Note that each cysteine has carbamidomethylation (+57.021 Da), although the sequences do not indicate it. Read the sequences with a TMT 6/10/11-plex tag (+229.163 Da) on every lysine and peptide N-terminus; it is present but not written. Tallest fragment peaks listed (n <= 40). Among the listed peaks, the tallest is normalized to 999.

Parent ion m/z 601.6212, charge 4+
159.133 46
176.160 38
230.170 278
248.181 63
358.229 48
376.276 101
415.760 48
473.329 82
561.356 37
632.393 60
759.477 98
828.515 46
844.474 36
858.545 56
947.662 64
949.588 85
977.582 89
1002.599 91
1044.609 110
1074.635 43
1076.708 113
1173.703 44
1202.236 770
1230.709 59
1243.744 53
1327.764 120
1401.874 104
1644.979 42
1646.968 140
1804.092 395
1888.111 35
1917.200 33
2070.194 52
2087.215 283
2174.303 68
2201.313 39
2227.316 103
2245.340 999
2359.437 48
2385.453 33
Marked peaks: 376.28 is y(1); 947.66 is y(4); 1076.71 is y(5); 1401.87 is y(8); 1917.20 is y(11); 358.23 is b(1); 1002.60 is b(5); 1327.76 is b(8); 1202.24 is precursor(2+); 230.17 is whole tag
Suggested sequence: QETGKPLDETLKK
Chance of being right: 90%
Alternatives: none
Molecular formula: C96[13C]16H191N21[15N]4O31
Protein: Annexin A1 (ANXA1, P04083)
Residues: 86-98
Species: Homo sapiens
Precursor neutral mass: 2402.456 Da
Order not fixed by the main ion series: T3-K5, P6-D8, T10-K12

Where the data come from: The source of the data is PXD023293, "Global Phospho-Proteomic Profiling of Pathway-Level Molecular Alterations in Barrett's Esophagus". Material from Homo sapiens was analysed. Sample details: material: esophageal biopsy; multiplexed: Barrett's esophagus, paired adjacent normal and non-Barrett's control biopsies. Proteins were subjected to digestion with trypsin. Source instrument: Q Exactive HF-X. Where isotope peaks gave a fragment's charge, it was converted to its singly charged m/z.